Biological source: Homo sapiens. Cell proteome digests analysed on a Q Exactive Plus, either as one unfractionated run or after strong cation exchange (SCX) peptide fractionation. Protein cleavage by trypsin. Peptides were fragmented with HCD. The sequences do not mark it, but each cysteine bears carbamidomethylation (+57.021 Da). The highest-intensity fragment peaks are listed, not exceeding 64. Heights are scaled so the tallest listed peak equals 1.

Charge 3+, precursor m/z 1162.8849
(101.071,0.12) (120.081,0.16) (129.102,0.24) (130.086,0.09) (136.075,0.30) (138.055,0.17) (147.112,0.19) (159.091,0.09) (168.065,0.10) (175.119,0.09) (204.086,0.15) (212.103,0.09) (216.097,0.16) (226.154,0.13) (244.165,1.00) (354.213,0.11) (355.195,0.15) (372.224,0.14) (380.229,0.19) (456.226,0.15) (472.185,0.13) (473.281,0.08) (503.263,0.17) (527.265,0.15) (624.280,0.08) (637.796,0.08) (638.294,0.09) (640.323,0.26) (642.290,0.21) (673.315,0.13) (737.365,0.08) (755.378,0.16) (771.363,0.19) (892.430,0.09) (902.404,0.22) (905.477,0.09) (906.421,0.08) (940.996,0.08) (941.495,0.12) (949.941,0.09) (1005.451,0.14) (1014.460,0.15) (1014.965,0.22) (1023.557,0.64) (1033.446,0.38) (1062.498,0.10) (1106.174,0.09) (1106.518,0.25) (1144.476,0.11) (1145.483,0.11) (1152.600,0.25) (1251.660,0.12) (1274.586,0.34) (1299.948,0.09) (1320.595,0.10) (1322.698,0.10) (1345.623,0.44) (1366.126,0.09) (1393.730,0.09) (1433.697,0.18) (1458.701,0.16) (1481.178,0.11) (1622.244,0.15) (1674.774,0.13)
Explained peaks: 244.165 is y2, 1345.623 is y11, 1033.446 is y8, 1274.586 is y10, 136.075 is immonium Y, 640.323 is y5, 1106.518 is b20++, 129.102 is y1-H2O, 902.404 is y7, 1014.965 is b18++ isotope, 642.290 is b7, 771.363 is y6, 147.112 is y1, 1433.697 is b13, 503.263 is y4, 1458.701 is y12, 216.097 is internal SQ, 755.378 is b8, 355.195 is y3-NH3, 456.226 is b5, 1014.460 is b18++, 527.265 is b6, 372.224 is y3, 1005.451 is b18-H2O++, 226.154 is y2-H2O, 1674.774 is y14, 472.185 is internal PGMAD, 673.315 is y11++, 101.071 is immonium Q, 354.213 is y3-H2O, 1145.483 is y9-NH3 isotope, 1144.476 is y9-NH3, 1320.595 is b12, 1062.498 is b19-NH3++, 130.086 is y1-NH3, 212.103 is internal GPG, 1366.126 is y22++, 949.941 is b17++, 638.294 is y10++ isotope, 737.365 is b8-H2O, 637.796 is y10++, 906.421 is b16++, 624.280 is b7-H2O
Peptide matches:
1. LGPGMADICKNYISQYSEIAIQMMMHMQPK picked at isotope +1: 90%
Modified residues: only the fixed ones | Chemical formula: C150H241N39O44S6 | Share of listed intensity explained: 72% | Source protein: Prosaposin (PSAP, P07602) | Protein positions: 233-262 | Taxon: Homo sapiens | Neutral mass: 3485.633 Da (M+1 peak) | Residues whose order the peaks leave open: L1-M5, C9-Y12, S14-Y16, I21-Q22